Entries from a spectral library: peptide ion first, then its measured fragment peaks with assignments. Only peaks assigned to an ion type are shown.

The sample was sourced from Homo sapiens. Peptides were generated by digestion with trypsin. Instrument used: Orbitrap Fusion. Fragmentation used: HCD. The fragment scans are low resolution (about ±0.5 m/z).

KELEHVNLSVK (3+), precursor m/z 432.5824
129.14 21 y1-18
147.15 16 y1
246.21 95 y2
319.23 5 b5^2+
333.29 7 y3
398.96 8 y7^2+
416.91 100 b7-18^2+
425.95 14 b7^2+
560.30 10 y5
575.46 9 b10^2+ or y10-18^2+
620.30 3 b5-17
637.33 6 b5
659.31 9 y6
796.43 3 y7
797.41 2 y7 M+1
925.49 3 y8
Probability correct: 99%